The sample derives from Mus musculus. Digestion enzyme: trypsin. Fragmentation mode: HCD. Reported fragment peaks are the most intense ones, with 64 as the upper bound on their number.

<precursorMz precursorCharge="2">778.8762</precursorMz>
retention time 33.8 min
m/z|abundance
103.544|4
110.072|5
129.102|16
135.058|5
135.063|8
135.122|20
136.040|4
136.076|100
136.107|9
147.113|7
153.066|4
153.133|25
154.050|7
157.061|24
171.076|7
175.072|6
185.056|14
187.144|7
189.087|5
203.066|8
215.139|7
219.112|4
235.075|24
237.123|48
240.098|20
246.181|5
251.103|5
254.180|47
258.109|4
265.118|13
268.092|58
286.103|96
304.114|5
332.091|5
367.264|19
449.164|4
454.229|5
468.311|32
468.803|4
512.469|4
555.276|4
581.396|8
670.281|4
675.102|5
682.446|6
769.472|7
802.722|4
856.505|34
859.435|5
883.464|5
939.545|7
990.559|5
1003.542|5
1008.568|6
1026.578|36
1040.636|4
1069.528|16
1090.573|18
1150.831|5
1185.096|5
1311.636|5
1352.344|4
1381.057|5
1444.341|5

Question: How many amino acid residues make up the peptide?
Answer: 14 residues in total.

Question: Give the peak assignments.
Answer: 153.133 is y1 +K[+6.0201], 254.180 is y2 +T, 367.264 is y3 +L, 468.311 is y4 +T, 581.396 is y5 +L, 682.446 is y6 +T, 769.472 is y7 +S, 856.505 is y8 +S, 1003.542 is y9 +M[+15.9949], 1090.573 is y10 +S, 203.066 is b2 +DS, 304.114 is b3 +T, 135.122 is y1-H2O, 136.107 is y1-NH3, 939.545 is y9-CH4SO, 1026.578 is y10-CH4SO, 185.056 is b2-H2O, 286.103 is b3-H2O, 449.164 is b4-H2O, 175.072 is a2, 171.076 is internal ST-H2O, 187.144 is internal TL-CO, 189.087 is internal ST, 215.139 is internal TL, 235.075 is internal SM[+15.9949], 237.123 is internal TY-CO, 251.103 is internal YS, 265.118 is internal TY, 136.076 is imm Y

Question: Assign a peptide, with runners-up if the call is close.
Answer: DSTYSM[+15.9949]SSTLTLTK[+6.0201] [high, 99%]